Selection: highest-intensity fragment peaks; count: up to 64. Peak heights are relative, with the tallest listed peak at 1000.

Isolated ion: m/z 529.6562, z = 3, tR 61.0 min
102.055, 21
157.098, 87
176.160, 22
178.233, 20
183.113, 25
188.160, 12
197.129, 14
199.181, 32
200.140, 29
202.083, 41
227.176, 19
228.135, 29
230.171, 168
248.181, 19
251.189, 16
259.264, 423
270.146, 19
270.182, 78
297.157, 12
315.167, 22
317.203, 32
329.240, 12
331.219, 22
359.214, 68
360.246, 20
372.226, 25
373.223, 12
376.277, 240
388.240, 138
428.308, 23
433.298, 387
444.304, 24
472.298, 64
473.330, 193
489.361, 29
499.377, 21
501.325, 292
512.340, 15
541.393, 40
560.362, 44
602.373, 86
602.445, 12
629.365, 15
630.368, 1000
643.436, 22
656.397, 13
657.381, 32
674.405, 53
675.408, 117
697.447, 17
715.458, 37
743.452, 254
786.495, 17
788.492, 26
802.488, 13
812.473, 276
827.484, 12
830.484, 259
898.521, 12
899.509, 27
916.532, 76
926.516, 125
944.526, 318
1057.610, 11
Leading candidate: [TMT6plex]-SALEISNLPGK[TMT6plex]
Posterior probability: 99%
Also possible: none close
Calculated mass: 1585.9445 Da | Error: +1.4 ppm | Explained intensity: 73% | Bonds covered: 10 of 10 | Source protein: DNA gyrase subunit B (gyrB, P05652) | Position in protein: 400-410 | Observed mass: 1585.947 Da
Peak identities: 102.055 is E immonium, 200.140 is internal-NL-CO, 202.083 is internal-SN, 228.135 is internal-NL, 230.171 is intact tag, 297.157 is internal-ISN-H2O, 315.167 is internal-ISN, 317.203 is b_1+, 360.246 is a_2+, 376.277 is y_1+, 388.240 is b_2+, 433.298 is y_2+, 473.330 is a_3+, 501.325 is b_3+, 512.340 is y_3-H2O+, 602.373 is a_4+, 630.368 is b_4+, 643.436 is y_4+, 715.458 is a_5+, 743.452 is b_5+, 802.488 is a_6+, 812.473 is b_6-H2O+, 827.484 is y_6-NH3+, 830.484 is b_6+, 916.532 is a_7+, 926.516 is b_7-H2O+, 944.526 is b_7+, 1057.610 is b_8+

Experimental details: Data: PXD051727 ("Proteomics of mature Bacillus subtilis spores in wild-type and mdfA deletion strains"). Organism: Bacillus subtilis PY79. Conditions of this sample: strain: PY79; material: mature spores; extract: high pH reversed-phase peptide fraction; fraction: 5. The sample was digested using trypsin. Mass spectrometer used: Orbitrap Fusion.